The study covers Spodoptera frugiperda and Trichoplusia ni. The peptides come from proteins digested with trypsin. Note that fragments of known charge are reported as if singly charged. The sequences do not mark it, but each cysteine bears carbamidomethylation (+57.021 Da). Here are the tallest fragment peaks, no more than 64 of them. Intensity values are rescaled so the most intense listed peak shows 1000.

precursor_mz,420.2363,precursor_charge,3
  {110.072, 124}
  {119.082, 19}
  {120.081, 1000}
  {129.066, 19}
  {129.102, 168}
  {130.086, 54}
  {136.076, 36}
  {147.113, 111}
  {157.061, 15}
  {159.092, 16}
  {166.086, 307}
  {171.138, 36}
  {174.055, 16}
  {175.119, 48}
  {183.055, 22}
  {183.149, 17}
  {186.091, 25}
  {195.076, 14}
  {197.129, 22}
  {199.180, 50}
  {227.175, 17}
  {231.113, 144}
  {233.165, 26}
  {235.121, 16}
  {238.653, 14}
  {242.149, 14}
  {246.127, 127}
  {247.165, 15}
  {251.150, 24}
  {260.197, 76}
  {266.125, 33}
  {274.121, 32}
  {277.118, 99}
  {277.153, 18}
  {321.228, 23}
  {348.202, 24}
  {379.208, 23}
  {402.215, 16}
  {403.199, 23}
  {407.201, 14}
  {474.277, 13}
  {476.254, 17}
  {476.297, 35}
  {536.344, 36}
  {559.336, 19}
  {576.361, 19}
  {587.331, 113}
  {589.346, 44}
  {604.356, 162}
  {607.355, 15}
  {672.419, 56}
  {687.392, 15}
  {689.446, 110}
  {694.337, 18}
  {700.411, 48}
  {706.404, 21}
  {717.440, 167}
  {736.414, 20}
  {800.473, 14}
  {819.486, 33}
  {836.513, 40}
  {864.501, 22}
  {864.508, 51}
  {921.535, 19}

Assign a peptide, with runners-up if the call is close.
KPLHQLFTQF
Match confidence: confident, 99%
Close rivals: none

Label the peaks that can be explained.
166.086 = y1 | 476.297 = b4 | 238.653 = b4²⁺ | 604.356 = b5 | 717.440 = b6 | 864.508 = b7 | 277.118 = y2-NH3 | 321.228 = b3-H2O | 587.331 = b5-NH3 | 700.411 = b6-NH3 | 474.277 = b8-H2O²⁺ | 576.361 = a5 | 689.446 = a6 | 836.513 = a7 | 242.149 = QL internal | 251.150 = LH internal | 266.125 = HQ internal | 348.202 = PLH internal | 379.208 = LHQ internal | 589.346 = PLHQL internal | 736.414 = PLHQLF internal | 110.072 = Imm-H | 120.081 = Imm-F

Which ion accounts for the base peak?
Ion Imm-F is the peak at m/z 120.081: the immonium ion of phenylalanine.

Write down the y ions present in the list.
y1.

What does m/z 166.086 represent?
Identity of m/z 166.086: y1 - the last residue (F), charge 1+.

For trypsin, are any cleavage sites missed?
It has none.